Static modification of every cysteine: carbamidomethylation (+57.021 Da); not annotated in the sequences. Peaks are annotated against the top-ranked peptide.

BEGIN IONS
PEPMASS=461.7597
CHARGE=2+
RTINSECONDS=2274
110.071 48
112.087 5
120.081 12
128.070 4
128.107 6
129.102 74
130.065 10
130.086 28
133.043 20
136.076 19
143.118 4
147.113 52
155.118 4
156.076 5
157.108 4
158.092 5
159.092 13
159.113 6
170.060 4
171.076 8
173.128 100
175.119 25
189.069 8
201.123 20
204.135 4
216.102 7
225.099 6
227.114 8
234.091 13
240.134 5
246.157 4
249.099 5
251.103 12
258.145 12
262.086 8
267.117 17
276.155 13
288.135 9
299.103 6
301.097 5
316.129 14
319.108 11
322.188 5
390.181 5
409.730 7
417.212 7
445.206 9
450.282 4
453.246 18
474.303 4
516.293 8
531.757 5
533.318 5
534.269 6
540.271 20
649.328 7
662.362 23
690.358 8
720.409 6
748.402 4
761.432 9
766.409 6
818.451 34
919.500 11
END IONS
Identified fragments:
- 175.119: y(1)+
- 474.303: y(4)+
- 766.409: y(6)+
- 649.328: b(5)+
- 748.402: b(6)+
- 157.108: y(1)-H2O+
- 158.092: y(1)-NH3+
- 453.246: prec-NH3++
- 112.087: immonium R-NH3
- 136.076: immonium Y
What it could be: {"RYEVTVR": 0.60}

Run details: Protease for the digest: trypsin. The fragmentation method was HCD, and the measurements were made on Orbitrap Exploris 480.